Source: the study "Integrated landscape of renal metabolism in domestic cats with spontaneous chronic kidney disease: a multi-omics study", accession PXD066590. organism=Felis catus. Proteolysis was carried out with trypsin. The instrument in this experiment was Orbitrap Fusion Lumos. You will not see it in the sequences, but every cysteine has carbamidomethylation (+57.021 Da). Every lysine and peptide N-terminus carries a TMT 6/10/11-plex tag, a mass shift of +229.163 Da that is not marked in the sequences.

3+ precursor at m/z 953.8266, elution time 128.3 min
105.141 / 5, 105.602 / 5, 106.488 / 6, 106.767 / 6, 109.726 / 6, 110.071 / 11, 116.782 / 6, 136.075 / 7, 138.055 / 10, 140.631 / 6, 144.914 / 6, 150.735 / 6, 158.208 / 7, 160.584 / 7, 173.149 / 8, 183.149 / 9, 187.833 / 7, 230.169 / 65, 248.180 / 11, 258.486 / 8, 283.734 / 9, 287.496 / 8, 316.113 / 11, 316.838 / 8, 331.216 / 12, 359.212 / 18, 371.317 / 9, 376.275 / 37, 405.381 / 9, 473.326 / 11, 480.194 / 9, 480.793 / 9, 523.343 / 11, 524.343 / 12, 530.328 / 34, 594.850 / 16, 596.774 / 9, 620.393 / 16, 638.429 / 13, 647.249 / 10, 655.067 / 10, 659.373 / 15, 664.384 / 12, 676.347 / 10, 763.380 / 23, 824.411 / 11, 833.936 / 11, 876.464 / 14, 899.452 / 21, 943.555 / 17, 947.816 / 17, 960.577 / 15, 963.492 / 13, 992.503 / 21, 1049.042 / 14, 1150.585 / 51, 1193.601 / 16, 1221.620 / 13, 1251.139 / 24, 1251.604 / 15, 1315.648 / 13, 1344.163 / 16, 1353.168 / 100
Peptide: EGPYSISVMYGEEEVPRSPFK 99%
Mods: only the fixed ones
Molecular formula: C124[13C]8H201N27[15N]2O39S
Monoisotopic mass: 2858.4566 Da
Mass error: +0.5 ppm
Protein's organism: Felis catus
Residues the ladder does not order: G2-Y4, Y10-E12, P16-S18
Peak assignments: 376.275 y1, 523.343 y2, 620.393 y3, 960.577 y6, 480.793 y6++, 530.328 y7++, 594.850 y8++, 659.373 y9++, 833.936 y12++, 899.452 y13++, 992.503 y15++, 1049.042 y16++, 1251.139 y20++, 359.212 b1, 676.347 b4, 763.380 b5, 876.464 b6, 963.492 b7, 1193.601 b9, 943.555 y6-NH3, 331.216 a1, 947.816 precursor-H2O+++, 316.113 internal GEE, 136.075 immonium Y, 230.169 tag ion